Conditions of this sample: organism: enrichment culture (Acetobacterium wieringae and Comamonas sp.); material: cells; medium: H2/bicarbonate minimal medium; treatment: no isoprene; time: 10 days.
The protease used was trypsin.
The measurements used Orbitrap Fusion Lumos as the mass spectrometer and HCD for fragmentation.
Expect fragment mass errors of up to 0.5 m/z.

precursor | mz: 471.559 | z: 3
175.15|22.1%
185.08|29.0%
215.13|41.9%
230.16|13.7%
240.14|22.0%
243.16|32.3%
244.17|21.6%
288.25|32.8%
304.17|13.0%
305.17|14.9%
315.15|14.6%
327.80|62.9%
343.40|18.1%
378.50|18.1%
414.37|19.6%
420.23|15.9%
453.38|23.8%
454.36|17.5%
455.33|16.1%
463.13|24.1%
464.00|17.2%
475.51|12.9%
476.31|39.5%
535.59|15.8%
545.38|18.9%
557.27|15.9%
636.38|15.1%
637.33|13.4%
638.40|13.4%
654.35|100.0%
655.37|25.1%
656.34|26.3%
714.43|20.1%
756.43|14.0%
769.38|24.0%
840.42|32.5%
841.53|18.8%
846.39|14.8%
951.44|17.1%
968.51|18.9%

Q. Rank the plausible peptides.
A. IETTQADPHDGTK - 0.99

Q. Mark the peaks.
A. 305.17 -> y3 | 420.23 -> y4 | 557.27 -> y5 | 654.35 -> y6 | 327.80 -> y6²⁺ | 769.38 -> y7 | 840.42 -> y8 | 968.51 -> y9 | 535.59 -> y10²⁺ | 243.16 -> b2 | 230.16 -> y2-H2O | 636.38 -> y6-H2O | 951.44 -> y9-NH3 | 215.13 -> a2 | 655.37 -> y6 M+1 | 841.53 -> y8 M+1

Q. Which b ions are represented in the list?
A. b2.

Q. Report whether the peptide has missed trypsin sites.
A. The peptide contains none.

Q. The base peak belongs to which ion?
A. m/z 654.35, ion y6, the last 6 residues (PHDGTK), charge 1+.

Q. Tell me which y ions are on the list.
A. y3, y4, y5, y6, y7, y8, y9 and y10.